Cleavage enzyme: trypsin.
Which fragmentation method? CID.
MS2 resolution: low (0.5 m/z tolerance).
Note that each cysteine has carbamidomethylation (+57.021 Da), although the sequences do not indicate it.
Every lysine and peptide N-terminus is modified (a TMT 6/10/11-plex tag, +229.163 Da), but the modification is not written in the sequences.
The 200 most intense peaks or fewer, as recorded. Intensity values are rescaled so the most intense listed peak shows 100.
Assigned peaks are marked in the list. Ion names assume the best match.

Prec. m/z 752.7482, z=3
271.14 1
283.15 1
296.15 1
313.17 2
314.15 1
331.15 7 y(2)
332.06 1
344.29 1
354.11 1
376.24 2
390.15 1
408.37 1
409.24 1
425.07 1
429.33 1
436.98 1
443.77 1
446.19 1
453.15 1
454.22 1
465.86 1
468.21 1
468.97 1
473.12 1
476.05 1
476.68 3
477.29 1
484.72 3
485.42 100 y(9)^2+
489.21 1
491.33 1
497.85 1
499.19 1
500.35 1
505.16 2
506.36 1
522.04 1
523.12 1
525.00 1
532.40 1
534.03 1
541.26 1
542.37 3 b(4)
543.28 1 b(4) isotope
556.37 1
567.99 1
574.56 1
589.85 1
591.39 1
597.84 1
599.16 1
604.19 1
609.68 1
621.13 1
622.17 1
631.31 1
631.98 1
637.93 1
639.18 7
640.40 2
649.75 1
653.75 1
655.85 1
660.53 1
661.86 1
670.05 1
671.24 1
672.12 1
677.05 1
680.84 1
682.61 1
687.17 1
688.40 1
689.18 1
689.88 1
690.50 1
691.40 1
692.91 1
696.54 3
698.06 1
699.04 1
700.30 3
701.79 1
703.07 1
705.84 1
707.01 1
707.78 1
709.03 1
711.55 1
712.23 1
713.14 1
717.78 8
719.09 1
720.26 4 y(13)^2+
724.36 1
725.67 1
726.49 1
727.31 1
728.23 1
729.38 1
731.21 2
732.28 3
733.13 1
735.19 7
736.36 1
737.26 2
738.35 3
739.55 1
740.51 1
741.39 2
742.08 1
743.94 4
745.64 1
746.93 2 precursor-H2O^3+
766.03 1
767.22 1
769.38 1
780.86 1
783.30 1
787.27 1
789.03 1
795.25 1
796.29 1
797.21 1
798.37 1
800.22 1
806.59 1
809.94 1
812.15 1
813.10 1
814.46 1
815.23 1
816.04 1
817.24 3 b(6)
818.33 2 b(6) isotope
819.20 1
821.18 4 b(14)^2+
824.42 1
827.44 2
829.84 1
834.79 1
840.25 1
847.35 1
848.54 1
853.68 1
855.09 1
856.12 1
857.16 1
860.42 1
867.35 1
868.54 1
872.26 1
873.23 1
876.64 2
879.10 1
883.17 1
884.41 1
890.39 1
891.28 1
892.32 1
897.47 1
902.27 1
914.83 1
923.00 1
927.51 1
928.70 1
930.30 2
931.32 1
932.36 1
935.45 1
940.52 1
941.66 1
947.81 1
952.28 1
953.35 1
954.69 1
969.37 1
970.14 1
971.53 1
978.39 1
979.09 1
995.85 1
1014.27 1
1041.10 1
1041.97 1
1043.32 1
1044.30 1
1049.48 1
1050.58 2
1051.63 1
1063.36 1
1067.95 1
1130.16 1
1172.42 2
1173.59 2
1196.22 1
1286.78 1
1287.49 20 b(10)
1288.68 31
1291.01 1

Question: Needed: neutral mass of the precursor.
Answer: Neutral mass: 2255.223 Da; formula: (m/z − 1.00728) × 3.

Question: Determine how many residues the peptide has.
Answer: A total of 19 residues.

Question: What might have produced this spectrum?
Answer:
1) AGALFQLLEDPGQAVADRR 0.99

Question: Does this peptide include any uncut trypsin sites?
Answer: 1 altogether: after R18.